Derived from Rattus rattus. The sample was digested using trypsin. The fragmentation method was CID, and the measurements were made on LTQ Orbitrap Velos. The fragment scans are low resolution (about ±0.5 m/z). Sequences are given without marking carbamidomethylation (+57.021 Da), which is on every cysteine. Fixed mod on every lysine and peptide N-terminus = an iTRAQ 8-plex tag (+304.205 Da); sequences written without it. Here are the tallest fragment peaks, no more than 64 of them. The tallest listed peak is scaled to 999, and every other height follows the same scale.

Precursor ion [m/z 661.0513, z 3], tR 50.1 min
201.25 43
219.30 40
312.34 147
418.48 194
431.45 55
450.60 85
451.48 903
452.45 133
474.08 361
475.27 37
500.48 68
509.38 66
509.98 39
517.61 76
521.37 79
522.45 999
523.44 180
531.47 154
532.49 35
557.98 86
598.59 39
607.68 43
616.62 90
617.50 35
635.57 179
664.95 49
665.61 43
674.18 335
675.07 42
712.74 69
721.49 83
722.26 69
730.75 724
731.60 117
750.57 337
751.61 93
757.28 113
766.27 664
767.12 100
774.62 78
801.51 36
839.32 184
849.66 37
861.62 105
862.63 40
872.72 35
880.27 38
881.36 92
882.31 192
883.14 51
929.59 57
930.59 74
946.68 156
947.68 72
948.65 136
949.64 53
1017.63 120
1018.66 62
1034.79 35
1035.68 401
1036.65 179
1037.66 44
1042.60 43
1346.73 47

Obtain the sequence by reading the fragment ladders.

Precursor neutral mass is 1980.132 Da (m/z 661.0513, charge state 3+).

y series, reading in from the C-terminus, initial value water plus a proton (19.018):
y1 451.48: +432.46 = K(+304.21)
y2 522.45: +70.97 = A
y3 635.57: +113.12 = L/I
y4 750.57: +115.00 = D
y5 849.66: +99.09 = V
y6 946.68: +97.02 = P
Delta (MH+ - last y): 1034.46 = a gap (residues unknown)

b ladder as read from the N-terminus, with a proton (1.007) as the base:
b1 418.48: +417.47 = L/I with the terminal +304.21
b2 531.47: +112.99 = L/I
b4 774.62: +243.15 = a gap that may be D + Q, or E + N, or G + W, or R + S (this step gives no order)
b5 861.62: +87.00 = S
b6 948.65: +87.03 = S
b7 1035.68: +87.03 = S
b(n) 1346.73: +311.05 = a gap (residues unknown)
Spacing between the final b ion and MH+ minus water: 616.40 = a gap (residues unknown)

Sequence with mass gaps: LL<gap 243.15>SSSPVDLAK. L stands for leucine or isoleucine, which have the same mass.

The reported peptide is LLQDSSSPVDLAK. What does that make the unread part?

- QD: calculated 243.086, observed 243.15
Peptide mass: 1980.135 Da (calculated).

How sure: almost certain
Labelled peaks: 418.48 is b1, 451.48 is y1, 452.45 is y1 13C, 474.08 is y6++, 517.61 is y7++, 522.45 is y2, 523.44 is y2 13C, 531.47 is b2, 532.49 is b2 13C, 557.98 is b8-H2O++, 616.62 is b9++, 635.57 is y3, 664.95 is b10-H2O++, 674.18 is b10++, 721.49 is b11-H2O++, 730.75 is b11++, 750.57 is y4, 751.61 is y4 13C, 757.28 is b12-H2O++, 766.27 is b12++, 774.62 is b4, 849.66 is y5, 861.62 is b5, 862.63 is b5 13C, 930.59 is b6-H2O, 946.68 is y6, 947.68 is y6 13C, 948.65 is b6, 949.64 is b6 13C, 1017.63 is b7-H2O, 1035.68 is b7, 1036.65 is b7 13C, 1346.73 is b10